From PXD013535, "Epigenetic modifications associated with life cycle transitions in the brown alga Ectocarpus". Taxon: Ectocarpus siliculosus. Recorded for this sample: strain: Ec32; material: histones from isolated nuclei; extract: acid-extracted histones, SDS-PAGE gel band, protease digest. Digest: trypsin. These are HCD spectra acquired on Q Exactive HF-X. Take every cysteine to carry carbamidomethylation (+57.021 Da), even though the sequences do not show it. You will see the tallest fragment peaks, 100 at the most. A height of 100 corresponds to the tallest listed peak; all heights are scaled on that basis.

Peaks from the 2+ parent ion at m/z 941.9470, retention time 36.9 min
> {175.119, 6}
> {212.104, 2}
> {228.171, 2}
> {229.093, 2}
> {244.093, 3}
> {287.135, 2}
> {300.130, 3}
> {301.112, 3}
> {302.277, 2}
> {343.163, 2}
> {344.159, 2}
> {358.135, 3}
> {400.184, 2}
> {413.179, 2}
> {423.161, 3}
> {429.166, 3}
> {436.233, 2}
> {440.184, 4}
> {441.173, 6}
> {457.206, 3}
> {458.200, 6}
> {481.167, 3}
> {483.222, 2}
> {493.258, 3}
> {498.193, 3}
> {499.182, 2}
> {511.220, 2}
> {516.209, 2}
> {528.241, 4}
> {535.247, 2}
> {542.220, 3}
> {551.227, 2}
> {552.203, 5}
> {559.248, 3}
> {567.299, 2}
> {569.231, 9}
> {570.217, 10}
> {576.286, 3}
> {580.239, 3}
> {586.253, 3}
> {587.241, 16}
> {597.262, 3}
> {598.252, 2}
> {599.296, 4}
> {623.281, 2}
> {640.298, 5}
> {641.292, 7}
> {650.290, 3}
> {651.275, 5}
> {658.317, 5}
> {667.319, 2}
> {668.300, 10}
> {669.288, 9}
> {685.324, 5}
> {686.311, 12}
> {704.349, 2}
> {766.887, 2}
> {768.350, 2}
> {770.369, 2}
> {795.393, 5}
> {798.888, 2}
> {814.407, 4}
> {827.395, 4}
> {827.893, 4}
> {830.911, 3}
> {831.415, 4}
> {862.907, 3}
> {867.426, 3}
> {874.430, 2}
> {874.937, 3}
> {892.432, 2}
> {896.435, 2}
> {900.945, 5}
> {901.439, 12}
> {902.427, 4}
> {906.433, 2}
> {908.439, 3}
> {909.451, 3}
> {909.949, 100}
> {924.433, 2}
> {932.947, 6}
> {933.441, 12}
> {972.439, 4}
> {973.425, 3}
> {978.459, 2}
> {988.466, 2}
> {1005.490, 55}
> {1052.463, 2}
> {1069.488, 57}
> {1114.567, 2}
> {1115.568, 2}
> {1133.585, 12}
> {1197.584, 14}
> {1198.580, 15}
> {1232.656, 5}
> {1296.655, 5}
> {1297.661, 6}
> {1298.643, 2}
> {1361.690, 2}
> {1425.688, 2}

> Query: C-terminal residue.
R = arginine.

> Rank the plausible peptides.
* ASAGGNQ(+0.98)VKPGFQM(+15.99)GGGFR (0.99)

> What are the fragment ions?
y1 (175.12) | y4 (436.23) | y5 (493.26) | y6 (640.30) | y7 (768.35) | y9 (972.44) | y10 (1069.49) | y10++ (535.25) | y11 (1197.58) | y11++ (599.30) | y12 (1296.66) | y13 (1425.69) | y14++ (770.37) | y15++ (798.89) | y16++ (827.40) | y17++ (862.91) | y18++ (906.43) | b4 (287.14) | b5 (344.16) | b6 (458.20) | b7 (587.24) | b8 (686.31) | b9 (814.41) | b12 (1115.57) | y6-CH4SO (576.29) | y7-CH4SO (704.35) | y9-CH4SO (908.44) | y10-CH4SO (1005.49) | y10-NH3 (1052.46) | y11-CH4SO (1133.59) | y11-CH4SO++ (567.30) | y12-CH4SO (1232.66) | y13-CH4SO (1361.69) | y15-CH4SO++ (766.89) | y16-CH4SO++ (795.39) | y17-CH4SO++ (830.91) | y18-CH4SO++ (874.43) | b3-H2O (212.10) | b6-H2O (440.18) | b6-NH3 (441.17) | b7-H2O (569.23) | b7-NH3 (570.22) | b8-H2O (668.30) | b8-NH3 (669.29) | a7 (559.25) | a8 (658.32) | p-CH4SO++ (909.95) | p-H2O++ (932.95) | p-NH3++ (933.44) | int GGN (229.09) | int AGGN (300.13) | int GNQ(+0.98) (301.11) | int NQ(+0.98)V (343.16) | int GGNQ(+0.98) (358.14) | int GNQ(+0.98)V (400.18) | y16++ 13C (827.89) | y17-CH4SO++ 13C (831.42) | y18-CH4SO++ 13C (874.94) | y11 13C (1198.58) | y12 13C (1297.66)

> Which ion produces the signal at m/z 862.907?
Assignment for m/z 862.907: y17++, i.e. the last 17 residues (AGGNQVKPGFQMGGGFR), charge 2+.

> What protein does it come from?
Manganese stabilising protein (PsbO, D8LG03), residues 205 to 223.